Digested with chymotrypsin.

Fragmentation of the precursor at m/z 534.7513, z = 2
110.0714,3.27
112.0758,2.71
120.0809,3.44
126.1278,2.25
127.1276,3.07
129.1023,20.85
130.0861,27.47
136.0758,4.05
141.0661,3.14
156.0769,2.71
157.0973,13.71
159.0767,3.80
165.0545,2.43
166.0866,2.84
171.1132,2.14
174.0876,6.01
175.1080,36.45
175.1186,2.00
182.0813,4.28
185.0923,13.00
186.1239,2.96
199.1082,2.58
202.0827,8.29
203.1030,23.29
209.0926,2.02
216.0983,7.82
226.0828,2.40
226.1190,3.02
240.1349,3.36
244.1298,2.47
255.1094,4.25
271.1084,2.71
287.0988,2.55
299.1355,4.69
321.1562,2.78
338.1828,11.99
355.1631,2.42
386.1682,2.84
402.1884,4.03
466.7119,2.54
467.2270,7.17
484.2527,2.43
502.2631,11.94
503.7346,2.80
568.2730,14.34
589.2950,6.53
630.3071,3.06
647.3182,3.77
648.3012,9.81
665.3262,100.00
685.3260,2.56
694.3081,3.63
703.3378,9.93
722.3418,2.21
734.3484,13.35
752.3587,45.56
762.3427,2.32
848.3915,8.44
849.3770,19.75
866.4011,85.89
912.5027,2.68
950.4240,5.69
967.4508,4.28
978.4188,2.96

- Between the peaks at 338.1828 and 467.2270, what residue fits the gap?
  Between the peaks lies a gap of 129.0442, matching glutamate (E), for which the residue mass is 129.0426.

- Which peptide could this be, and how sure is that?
  TTNSPTERY (confidence 0.99)

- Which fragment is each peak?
  136.0758 immonium Y
171.1132 internal PT-CO
174.0876 internal NS-CO
175.1080 a2
182.0813 y1
185.0923 b2-H2O
199.1082 internal PT
202.0827 internal NS
203.1030 b2
216.0983 internal TN
299.1355 b3-H2O
321.1562 y2-NH3
338.1828 y2
386.1682 b4-H2O
467.2270 y3
484.2527 internal PTER
568.2730 y4
647.3182 y5-H2O
648.3012 y5-NH3
665.3262 y5
734.3484 y6-H2O
752.3587 y6
848.3915 y7-H2O
849.3770 y7-NH3
866.4011 y7
950.4240 y8-NH3
967.4508 y8

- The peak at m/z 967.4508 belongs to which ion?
  The annotation at m/z 967.4508 is y8, which stands for the last 8 residues (TNSPTERY), charge 1+.

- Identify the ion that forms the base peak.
  What appears at m/z 665.3262 is y5, namely the last 5 residues (PTERY), charge 1+.

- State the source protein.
  Box C/D snoRNA protein 1 (zhit-3, Q23644), residues 185 to 193.